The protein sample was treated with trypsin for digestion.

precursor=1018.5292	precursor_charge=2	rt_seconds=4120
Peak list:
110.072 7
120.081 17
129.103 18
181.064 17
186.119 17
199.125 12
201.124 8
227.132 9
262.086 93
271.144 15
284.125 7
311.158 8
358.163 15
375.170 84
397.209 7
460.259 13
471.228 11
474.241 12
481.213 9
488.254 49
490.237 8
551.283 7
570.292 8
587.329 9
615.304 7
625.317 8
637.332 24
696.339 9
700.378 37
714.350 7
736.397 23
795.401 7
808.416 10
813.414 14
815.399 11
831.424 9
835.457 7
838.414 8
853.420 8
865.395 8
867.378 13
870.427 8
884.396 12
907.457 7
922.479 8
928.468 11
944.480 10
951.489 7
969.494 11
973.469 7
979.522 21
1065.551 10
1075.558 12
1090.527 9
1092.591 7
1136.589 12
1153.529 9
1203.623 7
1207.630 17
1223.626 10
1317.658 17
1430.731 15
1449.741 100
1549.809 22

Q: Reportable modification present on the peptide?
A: Yes, modified as follows: oxidation on M2.

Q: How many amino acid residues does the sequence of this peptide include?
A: 19 residues.

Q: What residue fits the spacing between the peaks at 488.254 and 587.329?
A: The match is valine (V): gap 99.075, residue mass 99.068.

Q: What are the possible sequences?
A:
* NM[+15.9949]IIVPEMIGSVVGVYNGK	99%

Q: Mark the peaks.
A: 129.103: y1-H2O, 262.086: b2, 375.170: b3, 460.259: a4, 471.228: b4-NH3, 488.254: b4, 570.292: b5-NH3, 587.329: b5, 637.332: y6, 736.397: y7, 795.401: b7-H2O, 813.414: b7, 835.457: y8, 979.522: y10, 1092.591: y11, 1223.626: y12, 1449.741: y14

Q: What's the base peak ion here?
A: You are looking at y14 at m/z 1449.741, which corresponds to the last 14 residues (PEMIGSVVGVYNGK), charge 1+.